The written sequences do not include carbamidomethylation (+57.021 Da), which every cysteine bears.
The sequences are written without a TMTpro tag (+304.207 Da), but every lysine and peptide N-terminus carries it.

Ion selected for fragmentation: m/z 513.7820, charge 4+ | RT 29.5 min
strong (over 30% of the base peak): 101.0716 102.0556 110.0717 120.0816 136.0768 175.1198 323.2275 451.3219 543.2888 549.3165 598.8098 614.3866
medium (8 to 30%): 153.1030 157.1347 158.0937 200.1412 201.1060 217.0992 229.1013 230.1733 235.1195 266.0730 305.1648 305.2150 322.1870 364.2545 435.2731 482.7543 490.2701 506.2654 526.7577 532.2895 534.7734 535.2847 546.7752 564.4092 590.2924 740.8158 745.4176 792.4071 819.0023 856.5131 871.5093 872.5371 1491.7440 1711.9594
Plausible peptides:
  NAESQPHQPPLNIFR	90%
Modified residues: only the fixed ones
Bond coverage: 6 of 14
Neutral mass: 2051.099 Da
Annotated peaks: 175.12 y1, 322.19 y2, 435.27 y3, 549.32 y4, 856.51 y7, 534.77 b7^2+, 598.81 b8^2+, 158.09 y1-NH3, 305.16 y2-NH3, 532.29 y4-NH3, 590.29 b8-NH3^2+, 101.07 imm(Q), 102.06 imm(E), 110.07 imm(H), 120.08 imm(F), 305.22 cleaved tag

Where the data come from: Sample: Mus musculus. Conditions of this sample: material: medial prefrontal cortex. Peptides were produced with trypsin as the protease. Acquired on Orbitrap Fusion Lumos.